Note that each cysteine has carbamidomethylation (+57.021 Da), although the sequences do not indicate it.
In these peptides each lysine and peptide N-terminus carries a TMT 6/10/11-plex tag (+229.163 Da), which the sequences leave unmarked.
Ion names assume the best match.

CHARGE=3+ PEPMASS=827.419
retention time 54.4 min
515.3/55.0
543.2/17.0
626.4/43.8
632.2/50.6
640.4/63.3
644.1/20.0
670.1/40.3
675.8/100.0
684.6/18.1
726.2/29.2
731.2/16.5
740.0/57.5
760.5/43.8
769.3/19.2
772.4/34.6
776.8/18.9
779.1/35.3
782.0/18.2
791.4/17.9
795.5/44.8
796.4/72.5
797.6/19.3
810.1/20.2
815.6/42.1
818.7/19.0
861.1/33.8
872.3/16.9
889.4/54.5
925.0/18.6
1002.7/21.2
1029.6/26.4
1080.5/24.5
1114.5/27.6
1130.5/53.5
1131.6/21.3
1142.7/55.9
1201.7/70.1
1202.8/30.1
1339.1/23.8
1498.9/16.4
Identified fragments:
* 632.2 = y5
* 760.5 = y6
* 889.4 = y7
* 1002.7 = y8
* 1130.5 = y9
* 1201.7 = y10
* 670.1 = y11^2
* 543.2 = b4
* 772.4 = b6
* 1029.6 = b8
* 1142.7 = b9
* 640.4 = b10^2
* 675.8 = b11^2
* 740.0 = b12^2
* 796.4 = b13^2
* 861.1 = b14^2
* 925.0 = b15^2
* 782.0 = y13-H2O^2
* 626.4 = b5-H2O
* 731.2 = b12-H2O^2
* 1080.5 = b18-H2O^2
* 726.2 = y12^2 or y19-H2O^3
* 1131.6 = y9 iso1
* 1202.8 = y10 iso1
Best hit: GGAQTQQELHAQLEQSNQQR
Conf.: 0.99
Mods: only the fixed ones
Formula: C98[13C]4H167N34[15N]O37
Monoisotopic mass: 2479.2367 Da
Explained intensity: 71%
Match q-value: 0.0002
Protein: Uncharacterized protein (PAPYR_10318, A0ABQ8U6A4)
Protein positions: 39-58
Precursor neutral mass: 2479.235 Da

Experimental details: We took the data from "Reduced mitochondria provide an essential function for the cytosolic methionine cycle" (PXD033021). The material is from Paratrimastix pyriformis. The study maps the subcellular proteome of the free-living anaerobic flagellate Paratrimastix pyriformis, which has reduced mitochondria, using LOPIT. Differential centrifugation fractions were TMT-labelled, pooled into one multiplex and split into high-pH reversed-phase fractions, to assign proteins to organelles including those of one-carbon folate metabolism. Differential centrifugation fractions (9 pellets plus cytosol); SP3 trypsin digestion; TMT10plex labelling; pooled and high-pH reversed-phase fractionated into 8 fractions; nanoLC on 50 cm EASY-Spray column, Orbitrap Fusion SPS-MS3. The sample: material: cells; tmt channels: differential centrifugation subcellular fractions (LOPIT). Enzyme: trypsin. Peptides were fragmented with CID and the spectra were recorded on Orbitrap Fusion. Fragment m/z values are accurate only to about 0.5.